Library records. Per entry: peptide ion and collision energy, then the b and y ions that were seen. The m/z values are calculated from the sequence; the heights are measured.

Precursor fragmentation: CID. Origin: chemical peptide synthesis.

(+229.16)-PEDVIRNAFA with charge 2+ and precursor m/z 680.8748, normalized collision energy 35
237.123 [3] y2
453.246 [1] y8²⁺
456.266 [19] b2
470.277 [13] b6²⁺
517.767 [1] y9²⁺
527.298 [18] b7²⁺
562.817 [26] b8²⁺
571.292 [100] b3
578.305 [8] y5
636.351 [48] b9²⁺
670.361 [12] b4
691.389 [5] y6
783.445 [23] b5
790.457 [92] y7
905.484 [17] y8
939.546 [1] b6
1034.526 [4] y9
1124.626 [2] b8

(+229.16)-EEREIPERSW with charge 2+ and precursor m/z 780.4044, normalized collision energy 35
292.129 [2] y2
359.213 [20] b1
443.745 [5] b5²⁺
448.230 [29] y3
458.730 [1] y7²⁺
488.255 [23] b2
492.272 [2] b6²⁺
536.780 [19] y8²⁺
556.793 [16] b7²⁺
577.273 [2] y4
601.302 [100] y9²⁺
634.843 [58] b8²⁺
644.357 [23] b3
674.326 [23] y5
678.359 [57] b9²⁺
773.399 [13] b4
787.410 [21] y6
886.483 [19] b5
916.452 [14] y7
983.536 [2] b6
1072.553 [17] y8
1112.578 [42] b7
1201.596 [12] y9

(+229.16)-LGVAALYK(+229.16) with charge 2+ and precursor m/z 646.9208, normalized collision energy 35
343.254 [28] b1
376.276 [37] y1
400.276 [41] b2
499.344 [70] b3
539.339 [72] y2
570.381 [88] b4
641.418 [3] b5
652.423 [35] y3
723.460 [62] y4
754.502 [54] b6
794.497 [100] y5
893.566 [18] y6
917.566 [28] b7
950.587 [87] y7

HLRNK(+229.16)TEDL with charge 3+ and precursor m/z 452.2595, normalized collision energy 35
132.102 [7] y1
247.129 [7] y2
251.150 [11] b2
376.171 [18] y3
407.251 [14] b3
439.780 [18] b5²⁺
490.304 [11] b6²⁺
552.814 [57] y7²⁺
554.825 [46] b7²⁺
609.356 [100] y8²⁺
612.338 [57] b8²⁺

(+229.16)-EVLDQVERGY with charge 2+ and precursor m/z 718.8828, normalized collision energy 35
239.103 [1] y2
359.213 [25] b1
395.204 [15] y3
458.281 [18] b2
490.246 [2] y8²⁺
524.246 [3] y4
539.780 [3] y9²⁺
571.365 [17] b3
599.835 [53] b8²⁺
623.315 [3] y5
628.346 [22] b9²⁺
686.392 [100] b4
751.373 [60] y6
814.451 [14] b5
866.400 [6] y7
913.519 [8] b6
979.484 [7] y8
1042.562 [11] b7
1078.553 [7] y9